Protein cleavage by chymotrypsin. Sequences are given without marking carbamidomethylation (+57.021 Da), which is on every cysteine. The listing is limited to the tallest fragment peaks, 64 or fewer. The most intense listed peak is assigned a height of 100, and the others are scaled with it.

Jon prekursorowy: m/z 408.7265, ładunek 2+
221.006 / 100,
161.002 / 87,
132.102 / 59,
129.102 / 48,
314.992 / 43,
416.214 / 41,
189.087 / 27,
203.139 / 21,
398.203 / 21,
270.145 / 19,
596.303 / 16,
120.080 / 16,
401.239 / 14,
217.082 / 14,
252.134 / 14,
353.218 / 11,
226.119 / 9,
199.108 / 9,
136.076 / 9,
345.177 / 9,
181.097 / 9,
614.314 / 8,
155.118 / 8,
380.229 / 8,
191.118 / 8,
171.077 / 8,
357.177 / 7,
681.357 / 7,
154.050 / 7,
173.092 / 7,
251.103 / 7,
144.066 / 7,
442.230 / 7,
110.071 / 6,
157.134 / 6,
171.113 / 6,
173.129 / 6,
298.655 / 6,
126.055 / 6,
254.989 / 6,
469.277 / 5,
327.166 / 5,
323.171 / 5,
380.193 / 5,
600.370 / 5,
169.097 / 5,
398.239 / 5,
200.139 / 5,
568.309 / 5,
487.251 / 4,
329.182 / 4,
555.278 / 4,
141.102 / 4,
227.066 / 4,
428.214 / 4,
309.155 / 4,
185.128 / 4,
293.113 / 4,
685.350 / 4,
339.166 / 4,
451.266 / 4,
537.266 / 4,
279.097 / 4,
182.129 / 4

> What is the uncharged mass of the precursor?
815.438 Da, i.e. (m/z − 1.00728) × 2.

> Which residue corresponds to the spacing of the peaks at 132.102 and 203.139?
Gap of 71.037 observed, consistent with residue mass 71.037 for alanine (A).

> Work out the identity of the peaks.
132.102 y1, 203.139 y2, 401.239 y4, 600.370 y6, 217.082 b2, 345.177 b3, 416.214 b4, 614.314 b6, 685.350 b7, 185.128 y2-H2O, 327.166 b3-H2O, 398.203 b4-H2O, 596.303 b6-H2O, 298.655 b6-H2O++, 189.087 a2, 252.134 int APT-H2O, 270.145 int APT, 329.182 int EKA, 398.239 int KAPT

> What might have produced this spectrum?
SEKAPTAL
Estimated confidence: very strong, 99%
Other possibilities: -

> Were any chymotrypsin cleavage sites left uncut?
No site was missed.

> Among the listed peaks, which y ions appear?
y1, y2, y4 and y6.

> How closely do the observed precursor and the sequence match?
The deviation from the calculated m/z of 408.7267 is -0.5 ppm.